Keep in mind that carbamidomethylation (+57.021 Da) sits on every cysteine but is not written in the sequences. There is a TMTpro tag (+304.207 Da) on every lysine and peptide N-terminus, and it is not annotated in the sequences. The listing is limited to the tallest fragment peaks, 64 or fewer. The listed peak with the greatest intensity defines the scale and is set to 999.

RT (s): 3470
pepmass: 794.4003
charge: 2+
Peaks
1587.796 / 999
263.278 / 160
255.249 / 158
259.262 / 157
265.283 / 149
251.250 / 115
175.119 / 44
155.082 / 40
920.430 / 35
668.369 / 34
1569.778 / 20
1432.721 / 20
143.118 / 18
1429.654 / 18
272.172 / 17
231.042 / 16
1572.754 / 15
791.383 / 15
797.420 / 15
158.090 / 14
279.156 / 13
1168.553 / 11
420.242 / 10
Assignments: [(175.119, "y1 +R"), (272.172, "y2 +P"), (668.369, "y6"), (797.420, "y7 +E"), (1168.553, "y10 +NQE"), (420.242, "b1 +D"), (791.383, "b4 +NQE"), (920.430, "b5 +E"), (158.090, "y1-NH3"), (1587.796, "parent")]
Putative peptide: DNQEEPGLEPR
How sure: 0.90
Molecular formula: C60[13C]7H107N17[15N]2O25 | Calculated mass: 1586.7861 Da | Bonds covered: 5 of 10 | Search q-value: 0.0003 | Protein match: CAAX prenyl protease (Zmpste24, G3HCM4) | Location: 293-303 | Species: Cricetulus griseus | Precursor neutral mass: 1586.786 Da | Order not fixed by the main ion series: N2-E4, P6-E9

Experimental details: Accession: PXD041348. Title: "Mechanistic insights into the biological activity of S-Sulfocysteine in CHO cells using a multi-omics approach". Sample source (organism): Cricetulus griseus. The sample: run type: fraction series; strain: CHO-K1 GS; material: cells; extract: tryptic peptides, high pH reversed-phase fraction; fraction: fraction 1. The peptides result from digestion with trypsin. The data come from timsTOF Pro.